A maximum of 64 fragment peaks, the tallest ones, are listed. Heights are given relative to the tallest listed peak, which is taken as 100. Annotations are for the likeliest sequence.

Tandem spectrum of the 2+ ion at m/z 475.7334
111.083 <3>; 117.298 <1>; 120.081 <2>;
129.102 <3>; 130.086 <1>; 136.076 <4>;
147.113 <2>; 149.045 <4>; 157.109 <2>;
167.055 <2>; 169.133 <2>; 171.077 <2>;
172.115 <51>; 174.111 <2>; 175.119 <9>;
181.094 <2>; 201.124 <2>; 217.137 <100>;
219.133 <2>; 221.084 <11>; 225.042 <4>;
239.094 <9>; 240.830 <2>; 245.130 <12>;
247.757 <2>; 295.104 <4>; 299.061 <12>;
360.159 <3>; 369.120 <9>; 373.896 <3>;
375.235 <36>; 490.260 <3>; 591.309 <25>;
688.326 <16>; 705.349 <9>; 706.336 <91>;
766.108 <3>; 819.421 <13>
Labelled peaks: y1-H2O = 157.109, y1 = 175.119, int. LS = 201.124, a2 = 217.137, b2 = 245.130, b3 = 360.159, y3 = 375.235, y4 = 490.260, y5 = 591.309, y6-H2O = 688.326, y6 = 706.336, y7 = 819.421
Possible identities:
- MIN(deam)TDLSR, probability 0.99
Modifications: deamidation on N3
Molecular formula: C38H67N11O15S
Mass error: -1.7 ppm
Matched intensity: 67%
Protein match: Large ribosomal subunit protein uL4 (RPL4, P36578)
Protein positions: 284-291
Observed mass: 949.452 Da
Residues the ladder does not order: L6-S7

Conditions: The sample material stems from Homo sapiens. Digestion protease: trypsin. Fragmentation technique: HCD.